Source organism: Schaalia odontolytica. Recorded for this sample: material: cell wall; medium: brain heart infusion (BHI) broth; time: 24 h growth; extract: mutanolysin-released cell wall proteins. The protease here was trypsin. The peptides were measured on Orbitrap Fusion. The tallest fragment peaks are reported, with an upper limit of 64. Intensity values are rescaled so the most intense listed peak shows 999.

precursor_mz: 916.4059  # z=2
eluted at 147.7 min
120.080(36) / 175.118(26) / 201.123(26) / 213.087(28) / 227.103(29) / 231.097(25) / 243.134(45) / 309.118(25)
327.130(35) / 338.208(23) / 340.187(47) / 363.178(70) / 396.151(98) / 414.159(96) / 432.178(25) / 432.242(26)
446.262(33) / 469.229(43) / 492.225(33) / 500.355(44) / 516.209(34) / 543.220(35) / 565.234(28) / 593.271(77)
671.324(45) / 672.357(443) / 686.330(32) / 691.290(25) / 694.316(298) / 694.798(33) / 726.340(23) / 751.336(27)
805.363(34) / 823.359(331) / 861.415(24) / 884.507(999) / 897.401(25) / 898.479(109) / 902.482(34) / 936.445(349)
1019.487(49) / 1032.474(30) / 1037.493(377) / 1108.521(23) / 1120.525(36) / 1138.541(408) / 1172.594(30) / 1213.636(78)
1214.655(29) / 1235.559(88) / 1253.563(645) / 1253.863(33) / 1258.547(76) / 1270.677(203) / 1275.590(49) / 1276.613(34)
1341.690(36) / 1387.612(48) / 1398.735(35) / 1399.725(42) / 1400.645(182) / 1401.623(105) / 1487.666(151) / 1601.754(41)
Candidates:
1) ETNSFDTTLETTEGMR, secure, 99%
PTMs: none
Molecular formula: C74H118N20O32S
Cleavage: one end was not made by the enzyme
Assigned peaks: 175.118 = y1; 363.178 = y3; 492.225 = y4; 593.271 = y5; 694.316 = y6; 823.359 = y7; 936.445 = y8; 1037.493 = y9; 1138.541 = y10; 1253.563 = y11; 1400.645 = y12; 1487.666 = y13; 231.097 = b2; 432.178 = b4; 1019.487 = y9-H2O; 1120.525 = y10-H2O; 1235.559 = y11-H2O; 213.087 = b2-H2O; 327.130 = b3-H2O; 414.159 = b4-H2O; 243.134 = int(LE); 120.080 = immonium F